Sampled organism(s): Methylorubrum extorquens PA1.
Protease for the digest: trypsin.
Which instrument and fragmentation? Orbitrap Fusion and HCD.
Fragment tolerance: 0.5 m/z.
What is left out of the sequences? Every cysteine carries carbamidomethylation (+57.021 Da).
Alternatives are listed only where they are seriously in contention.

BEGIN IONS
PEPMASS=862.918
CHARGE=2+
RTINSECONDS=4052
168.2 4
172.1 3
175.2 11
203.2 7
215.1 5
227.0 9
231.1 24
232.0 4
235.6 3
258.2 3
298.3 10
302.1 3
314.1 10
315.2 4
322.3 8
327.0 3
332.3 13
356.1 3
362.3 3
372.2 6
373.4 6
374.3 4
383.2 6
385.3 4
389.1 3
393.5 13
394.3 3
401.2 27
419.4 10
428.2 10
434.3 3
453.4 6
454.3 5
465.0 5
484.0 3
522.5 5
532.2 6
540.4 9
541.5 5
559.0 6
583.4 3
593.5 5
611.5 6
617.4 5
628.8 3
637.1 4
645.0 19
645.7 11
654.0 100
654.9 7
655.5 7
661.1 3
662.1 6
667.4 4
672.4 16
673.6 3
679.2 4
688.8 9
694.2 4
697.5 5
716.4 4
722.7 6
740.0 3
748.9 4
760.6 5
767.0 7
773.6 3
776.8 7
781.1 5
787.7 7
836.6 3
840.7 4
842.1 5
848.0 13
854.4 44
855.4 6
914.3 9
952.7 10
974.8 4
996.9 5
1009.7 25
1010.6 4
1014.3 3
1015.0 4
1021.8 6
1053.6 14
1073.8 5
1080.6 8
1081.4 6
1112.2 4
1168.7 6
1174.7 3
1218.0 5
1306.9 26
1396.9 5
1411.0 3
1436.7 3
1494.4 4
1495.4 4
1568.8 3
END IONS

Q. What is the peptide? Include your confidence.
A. {"TETSPEAGNGGLAFAFR": "very strong"}

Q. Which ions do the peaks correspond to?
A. 175.2 (y1); 203.2 (a2); 231.1 (b2); 314.1 (b3-H2O); 322.3 (y2); 332.3 (b3); 393.5 (y3); 394.3 (y3 isotope); 401.2 (b4-H2O); 419.4 (b4); 540.4 (y4); 593.5 (y5-H2O); 611.5 (y5); 617.4 (a6); 654.0 (y13 2+); 716.4 (b7); 773.6 (b8); 854.4 (prec-H2O 2+); 952.7 (y9); 1009.7 (y10); 1010.6 (y10 isotope); 1080.6 (y11); 1168.7 (b13-NH3); 1306.9 (y13)

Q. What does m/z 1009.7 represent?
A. Assignment for m/z 1009.7: y10, i.e. the last 10 residues (GNGGLAFAFR), charge 1+.